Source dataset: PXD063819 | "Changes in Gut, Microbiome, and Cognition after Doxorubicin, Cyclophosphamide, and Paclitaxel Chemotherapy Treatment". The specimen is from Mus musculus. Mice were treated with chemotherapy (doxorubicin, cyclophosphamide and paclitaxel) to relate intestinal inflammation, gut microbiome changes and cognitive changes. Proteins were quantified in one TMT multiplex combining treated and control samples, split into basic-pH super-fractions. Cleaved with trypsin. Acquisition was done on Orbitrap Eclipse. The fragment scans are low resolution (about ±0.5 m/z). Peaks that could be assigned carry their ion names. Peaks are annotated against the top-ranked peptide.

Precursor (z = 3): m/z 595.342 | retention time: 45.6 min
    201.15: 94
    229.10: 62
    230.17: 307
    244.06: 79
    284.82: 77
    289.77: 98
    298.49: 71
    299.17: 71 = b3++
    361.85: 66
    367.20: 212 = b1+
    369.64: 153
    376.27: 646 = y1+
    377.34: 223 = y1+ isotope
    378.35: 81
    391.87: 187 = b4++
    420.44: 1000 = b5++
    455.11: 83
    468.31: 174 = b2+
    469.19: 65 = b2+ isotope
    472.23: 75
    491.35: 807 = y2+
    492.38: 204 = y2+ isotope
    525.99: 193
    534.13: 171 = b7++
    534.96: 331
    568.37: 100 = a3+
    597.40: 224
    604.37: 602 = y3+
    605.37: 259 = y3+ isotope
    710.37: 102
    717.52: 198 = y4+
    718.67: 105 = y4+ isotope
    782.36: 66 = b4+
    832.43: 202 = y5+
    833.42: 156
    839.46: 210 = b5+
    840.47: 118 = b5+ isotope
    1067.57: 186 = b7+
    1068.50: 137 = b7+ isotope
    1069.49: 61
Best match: [+229.1629]-HTQWGLDLLDK[+229.1629] (confident, 99%)
Modified residues: a TMT 6/10/11-plex tag on the N-terminus and a TMT 6/10/11-plex tag on K11; Matched intensity: 72%; Cleavages seen: 10 of 10; Protein match: Cdc42-interacting protein 4 (Trip10, Q8CJ53); Organism: Mus musculus; Precursor neutral mass: 1783.004 Da